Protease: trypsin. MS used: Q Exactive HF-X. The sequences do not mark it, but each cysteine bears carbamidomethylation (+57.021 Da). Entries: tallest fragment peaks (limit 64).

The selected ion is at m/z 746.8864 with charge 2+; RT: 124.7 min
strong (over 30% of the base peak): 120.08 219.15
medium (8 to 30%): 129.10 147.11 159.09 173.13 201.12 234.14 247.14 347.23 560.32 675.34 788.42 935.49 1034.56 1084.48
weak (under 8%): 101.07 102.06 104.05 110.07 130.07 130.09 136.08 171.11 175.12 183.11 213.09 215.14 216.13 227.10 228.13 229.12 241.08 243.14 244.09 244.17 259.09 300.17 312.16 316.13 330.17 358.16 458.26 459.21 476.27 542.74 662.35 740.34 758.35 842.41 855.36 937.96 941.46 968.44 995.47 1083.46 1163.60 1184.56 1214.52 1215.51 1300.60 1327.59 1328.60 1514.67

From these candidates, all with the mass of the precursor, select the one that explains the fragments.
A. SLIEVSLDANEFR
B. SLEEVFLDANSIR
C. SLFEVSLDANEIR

Best fit: B
b and y ions matched in the spectrum: 2 for A, 10 for B and 2 for C.

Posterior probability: 0.99
Marked peaks: imm. E (102.06); imm. F (120.08); a2 (173.13); y1 (175.12); b2-H2O (183.11); b2 (201.12); internal LE-CO (215.14); internal VF-CO (219.15); internal EV (229.12); internal EE-H2O (241.08); internal LE (243.14); internal VF (247.14); internal EE (259.09); b3-H2O (312.16); b3 (330.17); internal EEV (358.16); b4 (459.21); y5 (560.32); y6 (675.34); y7 (788.42); y8 (935.49); y9 (1034.56); y10 (1163.60)